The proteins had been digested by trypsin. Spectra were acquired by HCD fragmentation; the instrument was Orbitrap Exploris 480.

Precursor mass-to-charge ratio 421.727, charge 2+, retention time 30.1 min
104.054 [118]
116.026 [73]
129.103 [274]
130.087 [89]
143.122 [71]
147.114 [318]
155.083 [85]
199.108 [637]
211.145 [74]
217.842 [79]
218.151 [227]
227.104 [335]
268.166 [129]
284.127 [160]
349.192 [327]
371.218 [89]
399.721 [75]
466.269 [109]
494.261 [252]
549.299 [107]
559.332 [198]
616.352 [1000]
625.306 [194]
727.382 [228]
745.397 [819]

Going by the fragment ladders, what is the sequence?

Precursor record: m/z 421.727 | charge 2+ | neutral mass 841.439 Da.

y series from the C-terminal end, starting value H2O + H+ (19.018):
y1 147.114: +128.096 = K
y2 218.151: +71.037 = A
y3 349.192: +131.041 = M
y5 559.332: +210.140 = a mass that would fit L/I + P
y6 616.352: +57.020 = G
y7 745.397: +129.045 = E
Whole peptide (MH+) minus the last y ion: 97.05 = P

Take a proton (1.007) as the start and read the b series from the N-terminus:
b2 227.104: +226.097 = a mass that would fit E + P
b3 284.127: +57.023 = G
b5 494.261: +210.134 = a mass that would fit L/I + P
b6 625.306: +131.045 = M
Remaining mass between the last b ion and MH+ - H2O: 199.13 = a mass that would fit A + K

So far the sequence reads PEG{210.134}MAK, with masses in place of the unread parts.

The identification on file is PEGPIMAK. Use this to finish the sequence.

PI accounts for the 210.134 gap (calc. 210.137).
Peptide mass: 841.437 Da (calculated).

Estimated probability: 0.99
Annotation: y_1 147.114, y_2 218.151, y_3 349.192, y_5 559.332, y_6 616.352, y_7 745.397, b_2 227.104, b_3 284.127, b_5 494.261, b_6 625.306, y_1-H2O 129.103, y_1-NH3 130.087, y_7-H2O 727.382, a_2 199.108, a_5 466.269, int(GP) 155.083, int(PI) 211.145, int(GPI) 268.166, Imm-M 104.054